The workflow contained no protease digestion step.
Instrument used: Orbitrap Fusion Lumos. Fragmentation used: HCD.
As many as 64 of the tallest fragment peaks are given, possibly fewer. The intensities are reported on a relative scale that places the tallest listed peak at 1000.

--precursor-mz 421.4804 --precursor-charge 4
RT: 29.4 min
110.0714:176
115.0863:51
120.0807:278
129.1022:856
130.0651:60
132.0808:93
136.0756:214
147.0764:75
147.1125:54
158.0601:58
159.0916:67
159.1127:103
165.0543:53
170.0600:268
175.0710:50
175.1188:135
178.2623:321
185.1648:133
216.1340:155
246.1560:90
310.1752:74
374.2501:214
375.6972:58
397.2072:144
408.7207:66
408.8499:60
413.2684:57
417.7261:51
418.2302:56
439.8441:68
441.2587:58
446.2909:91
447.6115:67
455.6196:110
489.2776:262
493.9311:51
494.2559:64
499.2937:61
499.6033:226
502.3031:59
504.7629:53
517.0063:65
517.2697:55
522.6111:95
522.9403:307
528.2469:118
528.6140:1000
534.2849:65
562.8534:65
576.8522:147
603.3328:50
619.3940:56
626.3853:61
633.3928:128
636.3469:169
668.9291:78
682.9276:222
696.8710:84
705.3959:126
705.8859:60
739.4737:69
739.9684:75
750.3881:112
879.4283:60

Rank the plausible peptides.
VSSFRVKENFDKAR [confident]

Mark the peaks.
m/z 528.61: y13 3+
m/z 120.08: F immonium
m/z 489.28: y4
m/z 499.60: y12 3+
m/z 374.25: y3
m/z 636.35: y5
m/z 175.12: y1
m/z 750.39: y6
m/z 159.11: a2
m/z 246.16: y2
m/z 696.87: y11-NH3 2+
m/z 879.43: y7
m/z 375.70: y6 2+

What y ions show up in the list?
y1, y2, y3, y4, y5, y6, y7, y12 and y13.

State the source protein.
Retinol-binding protein 4 (RBP4, P02753), residues 24 to 37.

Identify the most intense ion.
It is y13 3+ at m/z 528.6140: the last 13 residues (SSFRVKENFDKAR), charge 3+.

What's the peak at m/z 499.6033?
The peak at m/z 499.6033 belongs to y12 3+, i.e. the last 12 residues (SFRVKENFDKAR), charge 3+.